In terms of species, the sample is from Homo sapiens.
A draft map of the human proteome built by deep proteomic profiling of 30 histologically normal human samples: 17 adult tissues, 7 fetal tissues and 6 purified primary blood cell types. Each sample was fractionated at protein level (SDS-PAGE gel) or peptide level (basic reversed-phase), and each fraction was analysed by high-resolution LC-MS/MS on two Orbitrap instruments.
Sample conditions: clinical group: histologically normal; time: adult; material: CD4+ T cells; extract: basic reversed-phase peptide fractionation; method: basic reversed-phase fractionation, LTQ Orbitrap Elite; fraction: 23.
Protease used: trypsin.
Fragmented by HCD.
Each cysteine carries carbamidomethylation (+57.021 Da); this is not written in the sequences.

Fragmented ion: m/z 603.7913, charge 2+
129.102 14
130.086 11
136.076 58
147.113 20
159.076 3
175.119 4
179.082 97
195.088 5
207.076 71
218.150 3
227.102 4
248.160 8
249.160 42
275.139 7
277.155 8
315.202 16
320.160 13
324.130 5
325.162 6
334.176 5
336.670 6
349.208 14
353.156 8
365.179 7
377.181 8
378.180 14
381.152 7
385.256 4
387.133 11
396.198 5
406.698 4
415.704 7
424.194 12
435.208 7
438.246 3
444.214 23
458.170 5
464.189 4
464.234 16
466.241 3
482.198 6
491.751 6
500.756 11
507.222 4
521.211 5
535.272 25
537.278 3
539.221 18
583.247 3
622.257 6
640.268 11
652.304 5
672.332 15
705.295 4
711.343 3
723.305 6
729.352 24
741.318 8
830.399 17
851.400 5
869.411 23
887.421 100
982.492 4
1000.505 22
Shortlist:
- [Carbamyl]-YIGTGHADTTK | 0.99
Elemental formula: C51H79N15O19
Calculated monoisotopic mass: 1205.5677 Da
Precursor neutral mass: 1205.568 Da
Stretches of unproven order: none
Ions assigned: 887.421 = y9+ | 179.082 = a1+ | 207.076 = b1+ | 136.076 = immonium Y | 535.272 = y5+ | 729.352 = y7+ | 444.214 = y9++ | 869.411 = y9-H2O+ | 1000.505 = y10+ | 147.113 = y1+ | 830.399 = y8+ | 464.234 = y4+ | 672.332 = y6+ | 129.102 = y1-H2O+ | 349.208 = y3+ | 320.160 = b2+ | 500.756 = y10++ | 130.086 = y1-NH3+ | 353.156 = int. GTGH | 248.160 = y2+ | 377.181 = b3+ | 415.704 = y8++ | 435.208 = y9-H2O++ | 365.179 = y7++ | 381.152 = int. GHAD | 491.751 = y10-H2O++ | 336.670 = y6++ | 195.088 = int. GH | 324.130 = int. HAD | 406.698 = y8-H2O++ | 982.492 = y10-H2O+ | 159.076 = int. GT | 711.343 = y7-H2O+